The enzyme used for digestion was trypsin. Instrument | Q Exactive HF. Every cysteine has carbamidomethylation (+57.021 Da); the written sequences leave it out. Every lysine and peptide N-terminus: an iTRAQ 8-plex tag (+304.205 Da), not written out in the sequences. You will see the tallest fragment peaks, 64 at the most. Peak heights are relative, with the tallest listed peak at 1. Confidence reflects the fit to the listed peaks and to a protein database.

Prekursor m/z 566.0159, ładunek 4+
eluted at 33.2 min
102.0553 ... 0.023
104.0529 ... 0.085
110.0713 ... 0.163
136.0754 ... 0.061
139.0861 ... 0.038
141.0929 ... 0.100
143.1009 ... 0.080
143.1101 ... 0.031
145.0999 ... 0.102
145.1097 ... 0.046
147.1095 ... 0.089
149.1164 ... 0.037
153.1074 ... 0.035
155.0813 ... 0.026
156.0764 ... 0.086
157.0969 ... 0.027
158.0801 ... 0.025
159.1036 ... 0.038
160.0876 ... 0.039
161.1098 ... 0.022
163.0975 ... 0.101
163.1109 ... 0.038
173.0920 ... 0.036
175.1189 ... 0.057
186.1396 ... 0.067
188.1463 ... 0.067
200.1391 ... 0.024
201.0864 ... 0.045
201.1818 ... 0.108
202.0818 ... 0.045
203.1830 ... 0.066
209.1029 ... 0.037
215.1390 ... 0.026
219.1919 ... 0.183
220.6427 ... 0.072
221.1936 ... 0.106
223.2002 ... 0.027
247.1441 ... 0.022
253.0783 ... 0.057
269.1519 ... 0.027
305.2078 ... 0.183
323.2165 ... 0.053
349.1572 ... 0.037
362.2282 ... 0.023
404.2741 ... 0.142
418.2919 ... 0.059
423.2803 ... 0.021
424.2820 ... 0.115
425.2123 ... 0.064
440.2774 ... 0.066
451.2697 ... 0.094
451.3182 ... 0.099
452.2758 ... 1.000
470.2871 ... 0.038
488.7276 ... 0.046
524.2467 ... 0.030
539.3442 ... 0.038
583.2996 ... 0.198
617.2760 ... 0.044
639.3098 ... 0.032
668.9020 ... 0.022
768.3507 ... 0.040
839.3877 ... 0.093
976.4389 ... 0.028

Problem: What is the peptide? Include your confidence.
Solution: YDMSNIADAHAEVDYSR
Probability: 99%

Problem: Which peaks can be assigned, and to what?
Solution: y1 (175.1189) | y3 (425.2123) | y5 (639.3098) | y6 (768.3507) | y7 (839.3877) | y8 (976.4389) | y8++ (488.7276) | y9++ (524.2467) | y11++ (617.2760) | b2 (583.2996) | a1 (440.2774) | imm(E) (102.0553) | imm(M) (104.0529) | imm(H) (110.0713) | imm(Y) (136.0754)